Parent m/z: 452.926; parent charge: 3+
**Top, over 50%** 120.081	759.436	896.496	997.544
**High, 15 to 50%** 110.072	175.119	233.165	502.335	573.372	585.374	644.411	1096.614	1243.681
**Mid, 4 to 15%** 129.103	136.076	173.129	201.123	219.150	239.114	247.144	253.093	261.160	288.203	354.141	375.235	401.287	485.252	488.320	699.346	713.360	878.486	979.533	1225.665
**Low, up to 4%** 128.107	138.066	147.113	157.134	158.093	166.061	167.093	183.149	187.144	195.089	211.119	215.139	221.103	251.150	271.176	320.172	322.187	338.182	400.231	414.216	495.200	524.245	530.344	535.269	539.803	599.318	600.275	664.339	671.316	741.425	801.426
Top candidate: LFVTHDAATILR
Certainty: near certain
Mods: none
Molecular formula: C62H101N17O17
Calculated monoisotopic mass: 1355.7561 Da
Backbone bonds with an ion: 11 of 11
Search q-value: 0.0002
Source protein: CCT-theta (Tb10.6k15.2330, Q38AE5)
Location: 57-68
Order taken from the database: none
Assigned peaks: y8+ at 896.496; imm(F) at 120.081; y7+ at 759.436; y9+ at 997.544; a2+ at 233.165; y6+ at 644.411; imm(H) at 110.072; y11+ at 1243.681; y1+ at 175.119; y10+ at 1096.614; y5+ at 573.372; y4+ at 502.335; internal-TH at 239.114; internal-FV-CO at 219.150; internal-VT-CO at 173.129; b2+ at 261.160; internal-HD at 253.093; internal-THD at 354.141; y9-H2O+ at 979.533; b6+ at 713.360; y2+ at 288.203; internal-FV at 247.144; y3+ at 401.287; y8-H2O+ at 878.486; internal-VT at 201.123; internal-FVTH at 485.252; y11-H2O+ at 1225.665; internal-VTH-H2O at 320.172; y2-NH3+ at 271.176; internal-TH-CO at 211.119; y1-NH3+ at 158.093; internal-VTH at 338.182; y10-H2O++ at 539.803; internal-TI-CO at 187.144; internal-TH-H2O at 221.103; internal-TI at 215.139; y7-H2O+ at 741.425

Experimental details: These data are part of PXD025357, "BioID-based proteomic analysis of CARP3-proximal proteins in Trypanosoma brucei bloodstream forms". The biological material was derived from Trypanosoma brucei. Recorded for this sample: material: cells; time: bloodstream form. Peptides were generated by digestion with trypsin. The instrument in this experiment was Q Exactive. These are deconvoluted peaks, so an ion of higher charge, the precursor included, can appear at its 1+ m/z.